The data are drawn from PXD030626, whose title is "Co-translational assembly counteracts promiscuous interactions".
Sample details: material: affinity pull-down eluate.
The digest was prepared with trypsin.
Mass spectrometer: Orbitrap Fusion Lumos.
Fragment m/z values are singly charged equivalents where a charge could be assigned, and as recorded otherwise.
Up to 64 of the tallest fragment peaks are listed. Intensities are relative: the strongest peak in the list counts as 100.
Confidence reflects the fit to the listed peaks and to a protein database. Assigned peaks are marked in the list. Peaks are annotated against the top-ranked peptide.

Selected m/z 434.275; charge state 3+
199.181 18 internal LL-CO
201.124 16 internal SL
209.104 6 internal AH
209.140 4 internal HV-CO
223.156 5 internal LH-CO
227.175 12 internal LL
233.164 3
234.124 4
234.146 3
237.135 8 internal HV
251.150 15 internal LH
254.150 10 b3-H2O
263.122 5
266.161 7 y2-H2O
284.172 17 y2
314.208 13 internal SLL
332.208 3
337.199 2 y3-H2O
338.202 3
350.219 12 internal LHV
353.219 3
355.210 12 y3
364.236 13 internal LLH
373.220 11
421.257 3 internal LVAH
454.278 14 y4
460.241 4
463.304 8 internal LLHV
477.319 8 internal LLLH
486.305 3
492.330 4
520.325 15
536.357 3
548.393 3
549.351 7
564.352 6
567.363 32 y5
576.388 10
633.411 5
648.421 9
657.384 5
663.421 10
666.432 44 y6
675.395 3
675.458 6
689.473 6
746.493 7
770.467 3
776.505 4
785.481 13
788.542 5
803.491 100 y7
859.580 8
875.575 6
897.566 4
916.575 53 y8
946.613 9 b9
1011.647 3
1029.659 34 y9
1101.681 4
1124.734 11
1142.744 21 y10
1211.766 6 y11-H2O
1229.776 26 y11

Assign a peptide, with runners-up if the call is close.
1. ASLLLHVLVAHK (confidence 99%)

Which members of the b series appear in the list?
b9.

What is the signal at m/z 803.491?
m/z 803.491: y7, the last 7 residues (HVLVAHK), charge 1+.

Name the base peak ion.
At m/z 803.491 the ion is y7, which denotes the last 7 residues (HVLVAHK), charge 1+.